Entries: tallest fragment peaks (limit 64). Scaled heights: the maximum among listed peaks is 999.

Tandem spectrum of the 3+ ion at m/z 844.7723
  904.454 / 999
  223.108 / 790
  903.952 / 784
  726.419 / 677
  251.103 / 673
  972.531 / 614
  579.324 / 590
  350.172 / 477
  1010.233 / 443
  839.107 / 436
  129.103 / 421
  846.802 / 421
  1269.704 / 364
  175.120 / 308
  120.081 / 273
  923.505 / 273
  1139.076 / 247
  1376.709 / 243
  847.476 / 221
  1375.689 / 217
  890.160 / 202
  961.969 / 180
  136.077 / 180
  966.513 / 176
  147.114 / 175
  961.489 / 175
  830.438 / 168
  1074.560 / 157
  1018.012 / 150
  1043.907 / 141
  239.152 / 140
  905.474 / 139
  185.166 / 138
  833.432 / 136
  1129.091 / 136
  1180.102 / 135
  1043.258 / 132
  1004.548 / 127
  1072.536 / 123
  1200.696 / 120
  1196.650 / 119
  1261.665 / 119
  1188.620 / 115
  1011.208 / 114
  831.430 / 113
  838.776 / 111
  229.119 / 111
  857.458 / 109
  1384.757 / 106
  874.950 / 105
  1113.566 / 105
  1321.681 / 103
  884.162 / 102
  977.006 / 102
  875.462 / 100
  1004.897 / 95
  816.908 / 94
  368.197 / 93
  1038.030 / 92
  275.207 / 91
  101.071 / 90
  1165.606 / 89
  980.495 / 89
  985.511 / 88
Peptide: VRELIDMGAQFDRENGQLALTR
Match probability: 99%
Modifications: none; Formula: C107H178N34O35S; Matched intensity: 40%; Backbone bonds with an ion: 12 of 21; Protein: L-aspartate oxidase (SAMN02745219_01075, A0A1M6DZP8); Protein positions: 105-126; Observed mass: 2531.295 Da
Fragment matches:
* 101.071 = imm Q
* 120.081 = imm F
* 175.120 = y(1)
* 239.152 = b(2)-NH3
* 368.197 = b(3)-NH3
* 579.324 = y(10)(2+)
* 726.419 = b(6)
* 838.776 = prec-H2O(3+)
* 839.107 = prec-NH3(3+)
* 857.458 = b(7)
* 903.952 = y(16)(2+)
* 904.454 = y(16)(2+)+i
* 980.495 = b(17)(2+)
* 985.511 = b(9)
* 1018.012 = y(18)(2+)
* 1072.536 = b(19)(2+)
* 1074.560 = y(19)(2+)
* 1113.566 = b(10)
* 1129.091 = b(20)(2+)
* 1139.076 = y(20)(2+)
* 1375.689 = b(12)

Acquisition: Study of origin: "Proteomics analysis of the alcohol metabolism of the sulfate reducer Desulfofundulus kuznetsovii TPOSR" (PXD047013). Origin (species): Desulfofundulus sp. TPOSR. Conditions of this sample: strain: TPOSR (DSM 110707); genome: GCF_011393055.1; material: cells; treatment: lactate (20 mM) as electron donor; time: mid-exponential phase. Protease for the digest: trypsin. The mass spectrometer used was Orbitrap Exploris 480, with HCD as the fragmentation method.